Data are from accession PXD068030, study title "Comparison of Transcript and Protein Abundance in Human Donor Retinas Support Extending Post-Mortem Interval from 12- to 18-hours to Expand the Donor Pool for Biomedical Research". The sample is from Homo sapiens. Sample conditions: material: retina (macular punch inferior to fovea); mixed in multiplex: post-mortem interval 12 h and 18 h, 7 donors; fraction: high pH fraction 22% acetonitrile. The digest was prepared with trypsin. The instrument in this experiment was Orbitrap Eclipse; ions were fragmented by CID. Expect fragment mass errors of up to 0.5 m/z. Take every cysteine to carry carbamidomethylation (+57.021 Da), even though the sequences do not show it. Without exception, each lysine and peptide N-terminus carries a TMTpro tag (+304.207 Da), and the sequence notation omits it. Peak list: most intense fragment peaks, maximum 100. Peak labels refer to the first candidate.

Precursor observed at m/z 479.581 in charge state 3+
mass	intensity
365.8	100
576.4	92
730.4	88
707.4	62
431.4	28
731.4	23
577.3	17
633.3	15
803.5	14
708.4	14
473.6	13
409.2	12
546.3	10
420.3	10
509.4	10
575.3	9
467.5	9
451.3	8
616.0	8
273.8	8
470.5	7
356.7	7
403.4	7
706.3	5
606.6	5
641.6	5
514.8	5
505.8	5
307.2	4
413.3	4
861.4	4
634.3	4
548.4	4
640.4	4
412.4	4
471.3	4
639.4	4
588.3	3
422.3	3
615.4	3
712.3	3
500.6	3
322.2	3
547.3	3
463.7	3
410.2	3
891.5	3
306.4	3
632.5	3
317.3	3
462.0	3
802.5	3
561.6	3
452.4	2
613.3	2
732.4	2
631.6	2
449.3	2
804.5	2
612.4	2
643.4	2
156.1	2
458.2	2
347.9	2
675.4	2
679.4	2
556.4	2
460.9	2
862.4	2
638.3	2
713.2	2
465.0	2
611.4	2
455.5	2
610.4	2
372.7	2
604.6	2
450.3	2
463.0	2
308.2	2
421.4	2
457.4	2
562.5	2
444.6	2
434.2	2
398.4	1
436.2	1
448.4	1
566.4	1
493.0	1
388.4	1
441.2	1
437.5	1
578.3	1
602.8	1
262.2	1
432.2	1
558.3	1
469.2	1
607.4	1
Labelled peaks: y3+ (409.2), y4+ (546.3), y5+ (633.3), y5++ (317.3), y6+ (730.4), y6++ (365.8), y7+ (861.4), y7++ (431.4), y9++ (509.4), b1+ (420.3), b3+ (576.4), b4+ (707.4), b6+ (891.5), b7++ (514.8), b8++ (588.3), a2+ (449.3), a3+ (548.4), prec-H2O+++ (473.6), y3+ M+1 (410.2), b1+ M+1 (421.4), y4+ M+1 (547.3), b3+ M+1 (577.3), y5+ M+1 (634.3), b4+ M+1 (708.4), y6+ M+1 (731.4), y7+ M+1 (862.4)
Best match: N(+0.98)GVMPSHFSR
Reliability: secure, 99%
Competing matches: -
PTMs: deamidation on N1
Intensity explained: 70%
Backbone bonds with an ion: 7 of 9
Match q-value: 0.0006
Source protein: Small ribosomal subunit protein eS19 (RPS19, P39019)
Location: 85-94
Taxon: Homo sapiens
Order taken from the database: G2-V3, S9-R10